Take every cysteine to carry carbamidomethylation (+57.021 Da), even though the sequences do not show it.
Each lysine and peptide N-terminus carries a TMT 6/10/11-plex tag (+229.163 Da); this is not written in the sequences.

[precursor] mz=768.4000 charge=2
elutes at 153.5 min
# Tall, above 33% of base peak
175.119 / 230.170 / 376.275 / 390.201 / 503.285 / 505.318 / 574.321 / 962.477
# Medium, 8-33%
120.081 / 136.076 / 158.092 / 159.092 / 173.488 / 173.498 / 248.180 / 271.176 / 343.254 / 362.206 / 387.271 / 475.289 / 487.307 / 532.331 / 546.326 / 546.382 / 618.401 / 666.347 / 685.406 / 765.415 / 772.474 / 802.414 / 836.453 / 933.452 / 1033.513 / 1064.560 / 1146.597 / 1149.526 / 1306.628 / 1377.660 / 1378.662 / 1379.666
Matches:
1. CLAPMMSEVLR (99%)
Mods: only the fixed ones | Elemental formula: C62[13C]4H115N16[15N]O18S3 | Mass error: -1.2 ppm | Neutral mass: 1534.785 Da | Order not shown by the fragments: P4-M5, S7-E8, V9-L10
Assigned peaks:
mz,ion
230.170,tag ion
390.201,b1
574.321,b3
962.477,y8
503.285,b2
175.119,y1
1033.513,y9
802.414,b5
362.206,a1
1146.597,y10
1149.526,b8
387.271,y3
475.289,a2
271.176,y2-NH3
933.452,b6
158.092,y1-NH3
546.326,a3

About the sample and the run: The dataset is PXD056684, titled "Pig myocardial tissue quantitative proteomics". The material is from Sus scrofa domesticus. Recorded for this sample: strain: Large White; material: myocardial tissue. Cleavage enzyme: trypsin. Mass spectrometer: Orbitrap Fusion. Fragmentation method: HCD.